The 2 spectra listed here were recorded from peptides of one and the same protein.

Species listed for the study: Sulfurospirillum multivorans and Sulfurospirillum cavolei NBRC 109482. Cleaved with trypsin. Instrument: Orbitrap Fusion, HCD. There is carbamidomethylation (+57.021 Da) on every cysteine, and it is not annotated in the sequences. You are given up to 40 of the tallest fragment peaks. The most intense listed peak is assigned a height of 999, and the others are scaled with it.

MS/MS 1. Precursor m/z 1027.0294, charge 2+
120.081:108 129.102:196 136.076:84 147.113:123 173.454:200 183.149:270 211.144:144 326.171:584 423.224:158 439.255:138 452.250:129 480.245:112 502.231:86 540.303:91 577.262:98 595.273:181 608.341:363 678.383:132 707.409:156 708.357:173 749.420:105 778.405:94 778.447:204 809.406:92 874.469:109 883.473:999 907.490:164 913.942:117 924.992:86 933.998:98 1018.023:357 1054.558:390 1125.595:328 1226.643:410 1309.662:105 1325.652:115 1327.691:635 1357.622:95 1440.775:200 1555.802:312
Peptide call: EGTPIDLTTAFEAVGKFEK (0.99)
Explained peaks:
  147.113 y1
  423.224 y3
  608.341 y5
  707.409 y6
  778.447 y7
  907.490 y8
  1054.558 y9
  1125.595 y10
  1226.643 y11
  1327.691 y12
  1440.775 y13
  1555.802 y14
  778.405 y14++
  883.473 y16++
  933.998 y17++
  129.102 y1-H2O
  874.469 y16-H2O++
  924.992 y17-H2O++
  480.245 b5-H2O
  595.273 b6-H2O
  708.357 b7-H2O
  809.406 b8-H2O
  1018.023 precursor-H2O++
  183.149 internal PI-CO
  211.144 internal PI
  326.171 internal PID
  439.255 internal PIDL
  540.303 internal PIDLT
  120.081 immonium F

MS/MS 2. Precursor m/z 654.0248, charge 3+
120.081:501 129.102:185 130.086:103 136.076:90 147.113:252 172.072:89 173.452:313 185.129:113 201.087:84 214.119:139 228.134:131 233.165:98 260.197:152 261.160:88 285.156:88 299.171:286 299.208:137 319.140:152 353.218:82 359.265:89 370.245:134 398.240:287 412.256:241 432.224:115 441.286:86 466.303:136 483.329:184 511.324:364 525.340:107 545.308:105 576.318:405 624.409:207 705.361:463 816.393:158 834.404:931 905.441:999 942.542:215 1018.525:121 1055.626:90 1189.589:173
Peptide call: VGGLAILFGNLAEEGCVIK (0.99)
Explained peaks:
  147.113 y1
  260.197 y2
  359.265 y3
  576.318 y5
  705.361 y6
  834.404 y7
  905.441 y8
  1018.525 y9
  1189.589 y11
  214.119 b3
  398.240 b5
  511.324 b6
  624.409 b7
  942.542 b10
  1055.626 b11
  130.086 y1-NH3
  816.393 y7-H2O
  129.102 a2
  370.245 a5
  483.329 a6
  172.072 internal GN
  185.129 internal LA
  201.087 internal AE
  228.134 internal NL
  233.165 internal LF-CO
  261.160 internal LF
  285.156 internal GNL
  299.171 internal NLA
  319.140 internal FGN
  432.224 internal LFGN
  120.081 immonium F

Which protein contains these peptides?
Dihydroxy-acid dehydratase (ilvD, A0AA86AK53, Sulfurospirillum multivorans).

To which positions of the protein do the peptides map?
EGTPIDLTTAFEAVGKFEK (152-170), VGGLAILFGNLAEEGCVIK (375-393).

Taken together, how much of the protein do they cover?
The protein has 559 residues and they cover 38 of them (7%).